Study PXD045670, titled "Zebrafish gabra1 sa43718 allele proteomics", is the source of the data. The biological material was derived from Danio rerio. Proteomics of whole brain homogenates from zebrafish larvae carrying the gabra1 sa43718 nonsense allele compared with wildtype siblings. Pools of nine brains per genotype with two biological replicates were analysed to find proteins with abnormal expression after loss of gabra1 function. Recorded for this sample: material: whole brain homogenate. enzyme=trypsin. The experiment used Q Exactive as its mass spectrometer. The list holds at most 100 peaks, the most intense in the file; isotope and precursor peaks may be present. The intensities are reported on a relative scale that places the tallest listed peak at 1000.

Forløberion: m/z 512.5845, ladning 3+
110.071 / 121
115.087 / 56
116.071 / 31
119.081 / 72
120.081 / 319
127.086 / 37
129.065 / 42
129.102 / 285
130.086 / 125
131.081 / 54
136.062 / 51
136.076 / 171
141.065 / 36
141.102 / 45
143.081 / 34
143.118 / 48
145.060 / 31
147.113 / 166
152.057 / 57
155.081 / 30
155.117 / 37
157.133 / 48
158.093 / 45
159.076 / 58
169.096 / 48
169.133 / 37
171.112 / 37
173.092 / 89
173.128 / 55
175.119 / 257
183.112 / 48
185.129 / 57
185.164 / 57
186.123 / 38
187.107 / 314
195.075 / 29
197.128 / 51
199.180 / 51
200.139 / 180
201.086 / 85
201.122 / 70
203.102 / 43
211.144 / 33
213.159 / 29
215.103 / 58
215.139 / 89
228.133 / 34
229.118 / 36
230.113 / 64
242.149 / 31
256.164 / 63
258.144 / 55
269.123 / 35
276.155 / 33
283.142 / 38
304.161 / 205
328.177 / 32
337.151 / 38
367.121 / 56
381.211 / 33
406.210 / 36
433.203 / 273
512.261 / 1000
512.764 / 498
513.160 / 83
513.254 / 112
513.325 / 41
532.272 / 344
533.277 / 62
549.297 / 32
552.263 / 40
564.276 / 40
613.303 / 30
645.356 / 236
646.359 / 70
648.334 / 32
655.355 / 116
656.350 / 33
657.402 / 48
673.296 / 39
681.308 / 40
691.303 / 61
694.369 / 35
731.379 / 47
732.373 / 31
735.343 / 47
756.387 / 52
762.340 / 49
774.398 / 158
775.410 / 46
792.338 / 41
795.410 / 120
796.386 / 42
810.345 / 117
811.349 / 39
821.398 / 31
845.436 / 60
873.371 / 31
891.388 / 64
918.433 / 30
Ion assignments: 158.093 [y1-NH3]; 169.096 [b2-NH3]; 175.119 [y1]; 186.123 [b2]; 304.161 [y2]; 337.151 [b7-H2O²⁺]; 433.203 [y3]; 532.272 [y4]; 533.277 [y4+i]; 645.356 [y5]; 646.359 [y5+i]; 673.296 [b7-H2O]; 681.308 [b13²⁺]; 691.303 [b7]; 756.387 [y6-H2O]; 762.340 [b8]; 774.398 [y6]; 845.436 [y7]; 873.371 [b9-H2O]; 891.388 [b9]
Best match: GKM(+15.99)DATAAELVEER (prob. 0.99)
Molecular formula: C62H106N18O25S
Precursor mass error: +1.3 ppm
Matched intensity: 25%
Bonds covered: 8 of 13
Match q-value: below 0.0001
Protein match: Malate dehydrogenase (mdh1aa, A0A8M1P861)
Protein positions: 311-324
Measured neutral mass: 1534.732 Da